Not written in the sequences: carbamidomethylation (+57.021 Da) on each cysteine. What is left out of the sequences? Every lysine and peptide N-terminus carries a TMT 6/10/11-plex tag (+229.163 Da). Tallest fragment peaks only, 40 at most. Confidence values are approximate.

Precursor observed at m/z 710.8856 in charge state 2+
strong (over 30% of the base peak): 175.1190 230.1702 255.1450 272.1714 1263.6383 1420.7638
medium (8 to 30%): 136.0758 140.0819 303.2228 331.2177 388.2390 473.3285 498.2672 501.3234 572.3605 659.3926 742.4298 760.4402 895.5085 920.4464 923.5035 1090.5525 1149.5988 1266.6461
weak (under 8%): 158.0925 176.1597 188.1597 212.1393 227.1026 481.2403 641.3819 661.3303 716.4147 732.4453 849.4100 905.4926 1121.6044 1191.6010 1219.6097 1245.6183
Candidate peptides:
#1 TGIASTYPEPR | very strong
Molecular formula: C60[13C]4H102N15[15N]O20
Explained intensity: 84%
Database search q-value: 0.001
Observed mass: 1419.757 Da
Order taken from the database: P8-E9
Annotated peaks: 272.1714 y2, 1420.7638 precursor, 255.1450 y2-NH3, 230.1702 whole tag, 175.1190 y1, 760.4402 b6, 501.3234 b3, 388.2390 b2, 572.3605 b4, 742.4298 b6-H2O, 659.3926 b5, 136.0758 immonium Y, 473.3285 a3, 923.5035 b7, 1090.5525 y10, 331.2177 b1, 895.5085 a7, 920.4464 y8, 498.2672 y4, 1149.5988 b9, 303.2228 a1, 732.4453 a6, 905.4926 b7-H2O, 158.0925 y1-NH3, 481.2403 y4-NH3, 227.1026 int PE, 641.3819 b5-H2O, 849.4100 y7, 1121.6044 a9, 661.3303 y5

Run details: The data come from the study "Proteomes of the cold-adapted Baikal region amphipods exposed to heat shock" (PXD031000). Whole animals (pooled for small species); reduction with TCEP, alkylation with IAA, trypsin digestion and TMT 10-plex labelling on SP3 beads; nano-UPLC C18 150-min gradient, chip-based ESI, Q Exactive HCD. Recorded for this sample: organism: Eulimnogammarus cyaneus; material: whole body; mixed conditions: heat shock (24.6 °C, 24 h), control 6 °C before and after exposition, pooled reference. Proteins were cut into peptides with trypsin. Note that the instrument was Q Exactive. Where isotope peaks gave a fragment's charge, it was converted to its singly charged m/z.